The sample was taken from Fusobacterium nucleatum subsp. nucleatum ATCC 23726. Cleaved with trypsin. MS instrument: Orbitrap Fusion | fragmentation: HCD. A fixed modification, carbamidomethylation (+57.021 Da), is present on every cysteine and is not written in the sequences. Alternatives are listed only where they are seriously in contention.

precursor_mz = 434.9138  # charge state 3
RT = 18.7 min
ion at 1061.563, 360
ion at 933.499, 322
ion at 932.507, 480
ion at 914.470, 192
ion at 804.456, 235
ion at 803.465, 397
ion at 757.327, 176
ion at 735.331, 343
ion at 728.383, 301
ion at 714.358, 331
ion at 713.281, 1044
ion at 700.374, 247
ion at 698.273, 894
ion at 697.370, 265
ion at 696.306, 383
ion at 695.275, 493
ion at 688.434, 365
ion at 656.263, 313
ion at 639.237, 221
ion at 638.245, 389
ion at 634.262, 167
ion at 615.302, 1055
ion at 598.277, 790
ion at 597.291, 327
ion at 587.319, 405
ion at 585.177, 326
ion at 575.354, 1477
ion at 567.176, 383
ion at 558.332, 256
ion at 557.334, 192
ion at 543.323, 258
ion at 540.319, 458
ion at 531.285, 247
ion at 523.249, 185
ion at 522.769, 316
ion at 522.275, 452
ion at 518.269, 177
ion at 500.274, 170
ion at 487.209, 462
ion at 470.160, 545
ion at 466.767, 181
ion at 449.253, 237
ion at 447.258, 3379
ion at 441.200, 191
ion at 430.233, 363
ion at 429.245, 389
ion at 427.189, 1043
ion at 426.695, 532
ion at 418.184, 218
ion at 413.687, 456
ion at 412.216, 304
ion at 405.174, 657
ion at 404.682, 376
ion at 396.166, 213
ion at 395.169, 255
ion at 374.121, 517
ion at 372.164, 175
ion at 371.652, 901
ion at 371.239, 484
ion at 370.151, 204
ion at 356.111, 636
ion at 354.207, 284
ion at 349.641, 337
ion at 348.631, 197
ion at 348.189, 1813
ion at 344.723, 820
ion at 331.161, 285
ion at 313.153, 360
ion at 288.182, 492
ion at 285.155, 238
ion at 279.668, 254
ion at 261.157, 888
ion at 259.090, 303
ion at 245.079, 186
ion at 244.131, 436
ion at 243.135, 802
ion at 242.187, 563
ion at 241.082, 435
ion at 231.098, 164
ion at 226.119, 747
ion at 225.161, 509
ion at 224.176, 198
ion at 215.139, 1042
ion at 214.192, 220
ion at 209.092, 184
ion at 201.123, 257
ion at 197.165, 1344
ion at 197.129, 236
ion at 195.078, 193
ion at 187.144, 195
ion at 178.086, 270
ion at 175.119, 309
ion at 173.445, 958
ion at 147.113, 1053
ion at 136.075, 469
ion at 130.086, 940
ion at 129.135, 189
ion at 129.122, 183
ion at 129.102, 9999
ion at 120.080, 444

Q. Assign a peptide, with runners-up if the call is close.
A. KIEEDLKVSNK
Assignment confidence: confident

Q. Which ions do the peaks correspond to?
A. [(129.10, "y_1-H2O+"), (447.26, "y_4+"), (348.19, "y_3+"), (575.35, "y_5+"), (615.30, "b_5+"), (147.11, "y_1+"), (130.09, "y_1-NH3+"), (261.16, "y_2+"), (344.72, "y_6++"), (598.28, "b_5-NH3+"), (356.11, "internal EED-H2O"), (242.19, "b_2+"), (374.12, "internal EED"), (225.16, "b_2-NH3+"), (288.18, "y_5++"), (932.51, "y_8+"), (522.28, "y_9-H2O++"), (244.13, "y_2-NH3+"), (803.47, "y_7+"), (429.25, "precursor-NH3+++"), (688.43, "y_6+"), (430.23, "y_4-NH3+"), (1061.56, "y_9+"), (597.29, "b_5-H2O+"), (522.77, "y_9-NH3++"), (728.38, "b_6+"), (331.16, "y_3-NH3+"), (354.21, "b_3-NH3+"), (558.33, "y_5-NH3+"), (279.67, "y_5-NH3++"), (531.29, "y_9++"), (214.19, "a_2+"), (224.18, "b_2-H2O+"), (500.27, "b_4+")]

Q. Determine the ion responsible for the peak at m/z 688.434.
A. The peak at m/z 688.434 is the ion y_6+, which here means the last 6 residues (LKVSNK), charge 1+.